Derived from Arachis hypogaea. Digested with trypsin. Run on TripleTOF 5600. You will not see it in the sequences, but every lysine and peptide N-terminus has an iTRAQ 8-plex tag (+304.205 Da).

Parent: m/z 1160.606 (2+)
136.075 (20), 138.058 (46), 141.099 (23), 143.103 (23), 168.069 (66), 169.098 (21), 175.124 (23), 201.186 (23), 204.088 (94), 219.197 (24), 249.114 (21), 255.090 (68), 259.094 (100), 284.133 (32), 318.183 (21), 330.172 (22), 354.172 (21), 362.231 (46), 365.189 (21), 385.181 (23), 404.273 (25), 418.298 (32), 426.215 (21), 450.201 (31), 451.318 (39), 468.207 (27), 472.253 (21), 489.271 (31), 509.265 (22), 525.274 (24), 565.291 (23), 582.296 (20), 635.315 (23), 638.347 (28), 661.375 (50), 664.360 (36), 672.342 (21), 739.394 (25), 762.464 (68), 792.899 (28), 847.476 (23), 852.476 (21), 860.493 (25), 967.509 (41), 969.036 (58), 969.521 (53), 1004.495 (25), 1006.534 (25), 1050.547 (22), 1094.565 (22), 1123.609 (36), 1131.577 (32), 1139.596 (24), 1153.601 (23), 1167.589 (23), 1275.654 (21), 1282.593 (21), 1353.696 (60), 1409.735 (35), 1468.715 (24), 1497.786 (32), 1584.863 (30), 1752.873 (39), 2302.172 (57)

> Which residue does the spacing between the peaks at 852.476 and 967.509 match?
Peak-to-peak difference 115.033; matches aspartate (D), residue mass 115.027.

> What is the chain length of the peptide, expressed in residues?
Residue count: 17.

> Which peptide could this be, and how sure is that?
GFETLDTVFFQLENLSR
How sure: confident

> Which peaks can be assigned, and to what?
* 1353.696 = y11
* 362.231 = b1
* 967.509 = b6
* 489.271 = y4
* 638.347 = b3
* 1006.534 = y8
* 739.394 = b4
* 1468.715 = y12
* 1153.601 = y9
* 1050.547 = b7-H2O
* 852.476 = b5
* 472.253 = y4-NH3

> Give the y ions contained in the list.
y4, y8, y9, y11 and y12.

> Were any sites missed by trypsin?
Missed sites: 0.

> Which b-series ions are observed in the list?
b1, b3, b4, b5 and b6.

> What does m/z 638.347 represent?
m/z: 638.347 | Ion: b3 | Description: the first 3 residues (GFE), charge 1+